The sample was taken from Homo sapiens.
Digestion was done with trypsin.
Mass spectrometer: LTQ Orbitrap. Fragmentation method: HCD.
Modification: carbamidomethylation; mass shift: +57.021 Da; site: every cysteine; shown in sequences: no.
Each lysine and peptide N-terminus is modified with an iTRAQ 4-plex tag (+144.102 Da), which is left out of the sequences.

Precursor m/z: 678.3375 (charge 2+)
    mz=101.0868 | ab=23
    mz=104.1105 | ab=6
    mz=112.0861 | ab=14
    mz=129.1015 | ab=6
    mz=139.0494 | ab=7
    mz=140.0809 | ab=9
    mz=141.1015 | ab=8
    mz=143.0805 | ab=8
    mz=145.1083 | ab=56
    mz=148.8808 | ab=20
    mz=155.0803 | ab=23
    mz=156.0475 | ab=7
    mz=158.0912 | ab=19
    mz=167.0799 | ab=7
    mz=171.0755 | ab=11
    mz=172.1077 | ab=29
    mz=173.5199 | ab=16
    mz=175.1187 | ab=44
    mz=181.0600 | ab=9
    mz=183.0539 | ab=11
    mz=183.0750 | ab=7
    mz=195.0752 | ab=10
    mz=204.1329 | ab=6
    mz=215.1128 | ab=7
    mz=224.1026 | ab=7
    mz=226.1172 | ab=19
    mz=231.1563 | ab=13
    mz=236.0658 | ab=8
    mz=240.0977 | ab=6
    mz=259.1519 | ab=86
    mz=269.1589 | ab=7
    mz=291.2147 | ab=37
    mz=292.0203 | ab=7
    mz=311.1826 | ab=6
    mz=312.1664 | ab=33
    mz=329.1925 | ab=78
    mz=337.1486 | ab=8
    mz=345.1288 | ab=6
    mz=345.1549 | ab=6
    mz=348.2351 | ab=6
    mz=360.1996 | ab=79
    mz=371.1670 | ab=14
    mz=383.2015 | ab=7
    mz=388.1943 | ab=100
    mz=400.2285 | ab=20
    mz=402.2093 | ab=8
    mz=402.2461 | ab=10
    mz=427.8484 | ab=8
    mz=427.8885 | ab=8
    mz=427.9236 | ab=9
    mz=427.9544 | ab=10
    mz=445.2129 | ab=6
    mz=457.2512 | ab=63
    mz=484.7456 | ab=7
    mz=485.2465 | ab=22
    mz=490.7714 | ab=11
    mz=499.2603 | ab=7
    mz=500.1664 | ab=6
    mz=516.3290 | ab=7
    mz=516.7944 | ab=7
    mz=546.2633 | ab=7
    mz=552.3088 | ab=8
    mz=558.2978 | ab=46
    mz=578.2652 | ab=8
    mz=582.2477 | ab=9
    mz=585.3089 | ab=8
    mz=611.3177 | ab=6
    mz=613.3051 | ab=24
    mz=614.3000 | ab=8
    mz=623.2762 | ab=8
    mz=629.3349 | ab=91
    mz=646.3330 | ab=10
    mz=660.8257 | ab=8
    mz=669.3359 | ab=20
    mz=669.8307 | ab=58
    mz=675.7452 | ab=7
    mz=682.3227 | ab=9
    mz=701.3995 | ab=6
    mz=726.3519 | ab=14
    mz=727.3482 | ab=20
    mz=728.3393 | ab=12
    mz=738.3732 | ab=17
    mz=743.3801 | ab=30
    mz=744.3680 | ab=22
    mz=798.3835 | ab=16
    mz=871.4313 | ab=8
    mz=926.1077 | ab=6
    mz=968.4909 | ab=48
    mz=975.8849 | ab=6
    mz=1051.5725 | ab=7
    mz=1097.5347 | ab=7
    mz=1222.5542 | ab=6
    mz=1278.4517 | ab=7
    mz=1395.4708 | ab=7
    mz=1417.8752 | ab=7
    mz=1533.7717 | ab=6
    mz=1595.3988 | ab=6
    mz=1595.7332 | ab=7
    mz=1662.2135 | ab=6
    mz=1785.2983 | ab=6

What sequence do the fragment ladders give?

Neutral precursor mass: 1354.660 Da, from m/z 678.3375 at charge 2+.

Start at 19.018 (water plus a proton) and follow the y series from the C-terminus:
y1 175.1187: +156.1009 = R
y3 329.1925: +154.0738 = a mass that would fit G + P
y4 400.2285: +71.0360 = A
y5 457.2512: +57.0227 = G
y6 558.2978: +101.0466 = T
y7 629.3349: +71.0371 = A
y8 743.3801: +114.0452 = N
y9 871.4313: +128.0512 = Q
y10 968.4909: +97.0596 = P
y11 1097.5347: +129.0438 = E
Step from the final y ion to the whole peptide (MH+): 258.13 = N with the terminal +144.10

b ladder from the N-terminus, baseline proton = 1.007:
b1 259.1519: +258.1446 = N with the terminal +144.10
b2 388.1943: +129.0424 = E
b3 485.2465: +97.0522 = P
b4 613.3051: +128.0586 = Q
b5 727.3482: +114.0431 = N
b6 798.3835: +71.0353 = A

Combined: NEPQNATGA<gap 154.0738>R. These steps give only the mass of each gap.

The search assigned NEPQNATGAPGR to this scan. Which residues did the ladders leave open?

The gap of 154.0738 is PG, calculated 154.074.
Whole peptide: calculated 1354.671 Da, measured 1354.660.

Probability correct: 0.90
Identified fragments: 175.1187 y(1), 329.1925 y(3), 400.2285 y(4), 457.2512 y(5), 558.2978 y(6), 629.3349 y(7), 743.3801 y(8), 871.4313 y(9), 968.4909 y(10), 484.7456 y(10)++, 1097.5347 y(11), 259.1519 b(1), 388.1943 b(2), 485.2465 b(3), 613.3051 b(4), 727.3482 b(5), 798.3835 b(6), 158.0912 y(1)-NH3, 215.1128 y(2)-NH3, 311.1826 y(3)-H2O, 312.1664 y(3)-NH3, 383.2015 y(4)-NH3, 726.3519 y(8)-NH3, 371.1670 b(2)-NH3, 231.1563 a(1), 360.1996 a(2), 585.3089 a(4), 669.3359 precursor-H2O++, 669.8307 precursor-NH3++, 155.0803 internal PG, 226.1172 internal PQ, 112.0861 immonium R-NH3, 145.1083 intact tag